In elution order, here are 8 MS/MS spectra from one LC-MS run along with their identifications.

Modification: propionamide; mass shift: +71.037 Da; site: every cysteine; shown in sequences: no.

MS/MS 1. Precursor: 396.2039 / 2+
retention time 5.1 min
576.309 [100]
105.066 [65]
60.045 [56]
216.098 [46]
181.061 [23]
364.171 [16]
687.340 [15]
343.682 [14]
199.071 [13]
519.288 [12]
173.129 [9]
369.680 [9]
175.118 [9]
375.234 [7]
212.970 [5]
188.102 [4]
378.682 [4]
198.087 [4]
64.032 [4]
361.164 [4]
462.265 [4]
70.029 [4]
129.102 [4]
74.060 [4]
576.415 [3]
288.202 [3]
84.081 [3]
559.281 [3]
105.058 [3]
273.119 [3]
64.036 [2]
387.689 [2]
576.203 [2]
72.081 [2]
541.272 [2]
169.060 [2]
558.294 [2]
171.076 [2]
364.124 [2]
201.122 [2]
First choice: SQGGSSLR
Estimated confidence: 99%
Assignments:
576.309 [100] = y6
105.066 [65] = ?
60.045 [56] = a1
216.098 [46] = b2
181.061 [23] = ?
364.171 [16] = ?
687.340 [15] = y7-NH3
343.682 [14] = y7-H2O++
199.071 [13] = b2-NH3
519.288 [12] = y5
173.129 [9] = int. SL-CO
369.680 [9] = ?
175.118 [9] = y1
375.234 [7] = y3
212.970 [5] = ?
188.102 [4] = a2
378.682 [4] = ?
198.087 [4] = b2-H2O
64.032 [4] = ?
361.164 [4] = ?
462.265 [4] = y4
70.029 [4] = ?
129.102 [4] = ?
74.060 [4] = ?
576.415 [3] = ?
288.202 [3] = y2
84.081 [3] = ?
559.281 [3] = y6-NH3
105.058 [3] = ?
273.119 [3] = b3
64.036 [2] = ?
387.689 [2] = precursor-NH3++
576.203 [2] = ?
72.081 [2] = ?
541.272 [2] = ?
169.060 [2] = ?
558.294 [2] = y6-H2O
171.076 [2] = ?
364.124 [2] = ?
201.122 [2] = int. SL

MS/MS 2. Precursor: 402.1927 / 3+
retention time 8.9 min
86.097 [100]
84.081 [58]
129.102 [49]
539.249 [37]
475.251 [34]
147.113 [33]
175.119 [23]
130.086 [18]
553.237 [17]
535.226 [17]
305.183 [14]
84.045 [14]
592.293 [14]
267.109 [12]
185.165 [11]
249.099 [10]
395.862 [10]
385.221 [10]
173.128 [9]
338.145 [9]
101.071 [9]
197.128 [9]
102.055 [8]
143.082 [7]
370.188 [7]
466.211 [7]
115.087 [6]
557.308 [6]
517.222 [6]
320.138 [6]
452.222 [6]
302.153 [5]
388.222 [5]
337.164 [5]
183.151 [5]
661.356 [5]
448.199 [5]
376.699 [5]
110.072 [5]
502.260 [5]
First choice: EHAQSLSM[+15.9949]GTK
Estimated confidence: 99%
Assignments:
86.097 [100] = immonium L/I
84.081 [58] = immonium K-NH3
129.102 [49] = y1-H2O
539.249 [37] = y5
475.251 [34] = y5-CH4SO
147.113 [33] = y1
175.119 [23] = ?
130.086 [18] = y1-NH3
553.237 [17] = b5
535.226 [17] = b5-H2O
305.183 [14] = y3
84.045 [14] = immonium E-H2O
592.293 [14] = ?
267.109 [12] = b2
185.165 [11] = ?
249.099 [10] = b2-H2O
395.862 [10] = ?
385.221 [10] = ?
173.128 [9] = ?
338.145 [9] = b3
101.071 [9] = immonium Q
197.128 [9] = ?
102.055 [8] = a1
143.082 [7] = ?
370.188 [7] = y7++
466.211 [7] = b4
115.087 [6] = ?
557.308 [6] = ?
517.222 [6] = ?
320.138 [6] = b3-H2O
452.222 [6] = y4
302.153 [5] = ?
388.222 [5] = y4-CH4SO
337.164 [5] = int. HAQ
183.151 [5] = ?
661.356 [5] = ?
448.199 [5] = b4-H2O
376.699 [5] = ?
110.072 [5] = immonium H
502.260 [5] = ?

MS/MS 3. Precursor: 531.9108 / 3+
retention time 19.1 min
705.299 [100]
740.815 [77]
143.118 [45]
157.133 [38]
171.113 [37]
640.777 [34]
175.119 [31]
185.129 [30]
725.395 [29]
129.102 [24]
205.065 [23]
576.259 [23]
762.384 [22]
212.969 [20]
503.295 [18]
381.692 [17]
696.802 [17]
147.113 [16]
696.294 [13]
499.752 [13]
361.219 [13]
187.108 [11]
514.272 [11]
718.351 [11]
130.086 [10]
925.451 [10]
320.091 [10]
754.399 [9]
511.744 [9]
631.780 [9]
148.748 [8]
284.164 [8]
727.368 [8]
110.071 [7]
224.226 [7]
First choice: LAEEESCREDVSR
Estimated confidence: 99%
Assignments:
705.299 [100] = y11++
740.815 [77] = y12++
143.118 [45] = ?
157.133 [38] = a2
171.113 [37] = ?
640.777 [34] = y10++
175.119 [31] = y1
185.129 [30] = b2
725.395 [29] = ?
129.102 [24] = ?
205.065 [23] = ?
576.259 [23] = y9++
762.384 [22] = ?
212.969 [20] = ?
503.295 [18] = ?
381.692 [17] = ?
696.802 [17] = y11-H2O++ isotope
147.113 [16] = ?
696.294 [13] = y11-H2O++
499.752 [13] = ?
361.219 [13] = y3
187.108 [11] = int. VS
514.272 [11] = ?
718.351 [11] = ?
130.086 [10] = ?
925.451 [10] = ?
320.091 [10] = ?
754.399 [9] = ?
511.744 [9] = y8++
631.780 [9] = y10-H2O++
148.748 [8] = ?
284.164 [8] = ?
727.368 [8] = ?
110.071 [7] = ?
224.226 [7] = ?

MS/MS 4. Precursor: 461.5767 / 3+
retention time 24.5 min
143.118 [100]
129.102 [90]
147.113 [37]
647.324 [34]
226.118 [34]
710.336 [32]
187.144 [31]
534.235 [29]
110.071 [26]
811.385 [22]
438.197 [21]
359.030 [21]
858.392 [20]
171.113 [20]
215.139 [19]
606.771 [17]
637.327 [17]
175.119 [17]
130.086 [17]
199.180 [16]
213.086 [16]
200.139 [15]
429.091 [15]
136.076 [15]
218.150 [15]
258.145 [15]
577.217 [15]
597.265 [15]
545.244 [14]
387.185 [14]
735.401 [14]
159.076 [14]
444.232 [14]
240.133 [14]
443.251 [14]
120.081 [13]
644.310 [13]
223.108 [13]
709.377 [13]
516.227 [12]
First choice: AKPQPDVLEEEK
Estimated confidence: 90%
Assignments:
143.118 [100] = ?
129.102 [90] = y1-H2O
147.113 [37] = y1
647.324 [34] = y5
226.118 [34] = ?
710.336 [32] = ?
187.144 [31] = ?
534.235 [29] = y4
110.071 [26] = ?
811.385 [22] = ?
438.197 [21] = int. PQPD
359.030 [21] = ?
858.392 [20] = ?
171.113 [20] = ?
215.139 [19] = ?
606.771 [17] = ?
637.327 [17] = b6
175.119 [17] = ?
130.086 [17] = y1-NH3
199.180 [16] = ?
213.086 [16] = ?
200.139 [15] = b2
429.091 [15] = ?
136.076 [15] = ?
218.150 [15] = ?
258.145 [15] = y2-H2O
577.217 [15] = ?
597.265 [15] = ?
545.244 [14] = ?
387.185 [14] = y3-H2O
735.401 [14] = ?
159.076 [14] = ?
444.232 [14] = ?
240.133 [14] = ?
443.251 [14] = ?
120.081 [13] = ?
644.310 [13] = ?
223.108 [13] = ?
709.377 [13] = ?
516.227 [12] = y4-H2O

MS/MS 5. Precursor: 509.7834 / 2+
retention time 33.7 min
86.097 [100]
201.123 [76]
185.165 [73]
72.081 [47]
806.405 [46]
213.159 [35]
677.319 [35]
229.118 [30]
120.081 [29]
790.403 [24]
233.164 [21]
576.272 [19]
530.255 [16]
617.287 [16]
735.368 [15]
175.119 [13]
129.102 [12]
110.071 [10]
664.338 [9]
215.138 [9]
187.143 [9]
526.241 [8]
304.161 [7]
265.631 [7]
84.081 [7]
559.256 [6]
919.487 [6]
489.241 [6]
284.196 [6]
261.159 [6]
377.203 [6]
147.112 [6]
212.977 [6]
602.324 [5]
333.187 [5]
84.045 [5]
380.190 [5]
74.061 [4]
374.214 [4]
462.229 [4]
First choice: VLAACLTEK
Estimated confidence: 99%
Assignments:
86.097 [100] = immonium L/I
201.123 [76] = ?
185.165 [73] = a2
72.081 [47] = immonium V
806.405 [46] = y7
213.159 [35] = b2
677.319 [35] = ?
229.118 [30] = ?
120.081 [29] = ?
790.403 [24] = ?
233.164 [21] = ?
576.272 [19] = ?
530.255 [16] = ?
617.287 [16] = ?
735.368 [15] = y6
175.119 [13] = ?
129.102 [12] = y1-H2O
110.071 [10] = ?
664.338 [9] = y5
215.138 [9] = int. LT
187.143 [9] = int. LT-CO
526.241 [8] = ?
304.161 [7] = ?
265.631 [7] = ?
84.081 [7] = immonium K-NH3
559.256 [6] = ?
919.487 [6] = y8
489.241 [6] = ?
284.196 [6] = b3
261.159 [6] = ?
377.203 [6] = y3
147.112 [6] = y1
212.977 [6] = ?
602.324 [5] = ?
333.187 [5] = ?
84.045 [5] = immonium E-H2O
380.190 [5] = ?
74.061 [4] = immonium T
374.214 [4] = ?
462.229 [4] = ?
Apparently also in the isolation window: DILTNEASR [z=2] - y1 175.119, b2 229.118, y3 333.187, y4 462.229, y5 576.272, y6 677.319, y7 790.403

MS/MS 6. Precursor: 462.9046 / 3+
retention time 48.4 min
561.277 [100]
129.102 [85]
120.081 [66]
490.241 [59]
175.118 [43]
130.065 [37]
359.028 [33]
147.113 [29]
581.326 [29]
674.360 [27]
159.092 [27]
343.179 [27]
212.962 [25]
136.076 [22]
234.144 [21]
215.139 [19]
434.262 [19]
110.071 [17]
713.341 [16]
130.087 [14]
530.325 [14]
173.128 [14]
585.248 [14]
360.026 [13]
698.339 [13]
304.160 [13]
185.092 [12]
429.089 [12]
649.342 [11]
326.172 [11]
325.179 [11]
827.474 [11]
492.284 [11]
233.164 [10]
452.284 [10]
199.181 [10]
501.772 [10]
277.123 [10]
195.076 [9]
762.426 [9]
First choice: KPPM[+15.9949]GWLAWER
Estimated confidence: 99%
Assignments:
561.277 [100] = y4
129.102 [85] = ?
120.081 [66] = ?
490.241 [59] = y3
175.118 [43] = y1
130.065 [37] = ?
359.028 [33] = ?
147.113 [29] = ?
581.326 [29] = ?
674.360 [27] = y5
159.092 [27] = immonium W
343.179 [27] = ?
212.962 [25] = ?
136.076 [22] = ?
234.144 [21] = ?
215.139 [19] = ?
434.262 [19] = ?
110.071 [17] = ?
713.341 [16] = b6
130.087 [14] = ?
530.325 [14] = ?
173.128 [14] = ?
585.248 [14] = int. PPM[+15.9949]GW
360.026 [13] = ?
698.339 [13] = ?
304.160 [13] = y2
185.092 [12] = ?
429.089 [12] = ?
649.342 [11] = b6-CH4SO
326.172 [11] = ?
325.179 [11] = ?
827.474 [11] = ?
492.284 [11] = ?
233.164 [10] = ?
452.284 [10] = ?
199.181 [10] = ?
501.772 [10] = ?
277.123 [10] = ?
195.076 [9] = ?
762.426 [9] = b7-CH4SO

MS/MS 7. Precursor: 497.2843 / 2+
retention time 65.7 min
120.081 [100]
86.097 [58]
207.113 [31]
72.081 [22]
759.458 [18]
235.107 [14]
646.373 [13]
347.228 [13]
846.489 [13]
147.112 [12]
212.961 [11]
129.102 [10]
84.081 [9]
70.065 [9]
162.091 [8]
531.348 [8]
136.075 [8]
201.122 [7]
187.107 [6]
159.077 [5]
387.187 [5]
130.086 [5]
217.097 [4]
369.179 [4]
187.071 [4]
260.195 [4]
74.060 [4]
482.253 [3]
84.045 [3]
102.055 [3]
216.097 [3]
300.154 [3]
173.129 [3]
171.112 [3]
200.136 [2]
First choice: FSLDAISLK
Estimated confidence: 99%
Assignments:
120.081 [100] = immonium F
86.097 [58] = immonium L/I
207.113 [31] = a2
72.081 [22] = ?
759.458 [18] = y7
235.107 [14] = b2
646.373 [13] = y6
347.228 [13] = y3
846.489 [13] = y8
147.112 [12] = y1
212.961 [11] = ?
129.102 [10] = y1-H2O
84.081 [9] = immonium K-NH3
70.065 [9] = ?
162.091 [8] = ?
531.348 [8] = y5
136.075 [8] = ?
201.122 [7] = int. SL
187.107 [6] = ?
159.077 [5] = int. DA-CO
387.187 [5] = int. SLDA
130.086 [5] = y1-NH3
217.097 [4] = b2-H2O
369.179 [4] = ?
187.071 [4] = int. DA
260.195 [4] = y2
74.060 [4] = ?
482.253 [3] = ?
84.045 [3] = ?
102.055 [3] = ?
216.097 [3] = ?
300.154 [3] = int. LDA
173.129 [3] = int. SL-CO
171.112 [3] = ?
200.136 [2] = ?

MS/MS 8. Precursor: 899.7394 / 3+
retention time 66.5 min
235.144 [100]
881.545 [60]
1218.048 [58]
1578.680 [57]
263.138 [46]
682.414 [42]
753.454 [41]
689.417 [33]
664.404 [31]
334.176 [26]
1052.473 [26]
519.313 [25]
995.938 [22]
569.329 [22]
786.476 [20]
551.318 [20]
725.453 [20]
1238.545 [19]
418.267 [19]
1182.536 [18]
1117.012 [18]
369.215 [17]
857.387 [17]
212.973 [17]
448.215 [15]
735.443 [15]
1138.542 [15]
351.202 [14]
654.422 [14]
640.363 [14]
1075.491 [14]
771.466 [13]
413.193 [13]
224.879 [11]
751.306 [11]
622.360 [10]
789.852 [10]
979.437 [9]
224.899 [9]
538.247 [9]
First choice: YVAMELGFAHPGADYPNICEGTDR
Estimated confidence: 90%
Assignments:
235.144 [100] = a2
881.545 [60] = ?
1218.048 [58] = y22++
1578.680 [57] = y14
263.138 [46] = b2
682.414 [42] = ?
753.454 [41] = ?
689.417 [33] = ?
664.404 [31] = ?
334.176 [26] = b3
1052.473 [26] = y19++
519.313 [25] = ?
995.938 [22] = y18++
569.329 [22] = ?
786.476 [20] = ?
551.318 [20] = ?
725.453 [20] = ?
1238.545 [19] = y10
418.267 [19] = ?
1182.536 [18] = y21++
1117.012 [18] = y20++
369.215 [17] = ?
857.387 [17] = ?
212.973 [17] = ?
448.215 [15] = y4
735.443 [15] = ?
1138.542 [15] = ?
351.202 [14] = ?
654.422 [14] = ?
640.363 [14] = ?
1075.491 [14] = y9
771.466 [13] = ?
413.193 [13] = int. GFAH
224.879 [11] = ?
751.306 [11] = y6
622.360 [10] = ?
789.852 [10] = y14++
979.437 [9] = ?
224.899 [9] = ?
538.247 [9] = y9++

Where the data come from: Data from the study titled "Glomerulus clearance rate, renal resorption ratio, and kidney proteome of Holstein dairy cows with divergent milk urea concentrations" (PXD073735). organism=Bos taurus. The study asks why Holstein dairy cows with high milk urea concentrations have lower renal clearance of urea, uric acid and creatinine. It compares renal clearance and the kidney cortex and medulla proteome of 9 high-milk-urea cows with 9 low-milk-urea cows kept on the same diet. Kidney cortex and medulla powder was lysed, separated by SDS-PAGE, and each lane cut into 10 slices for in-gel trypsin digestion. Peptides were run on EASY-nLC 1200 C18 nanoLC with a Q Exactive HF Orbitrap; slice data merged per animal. Experimental condition: strain: German Holstein; material: kidney cortex and medulla; medium: total mixed ration, 15% crude protein. Enzymatic digestion was performed using trypsin. Instrument used: Q Exactive HF.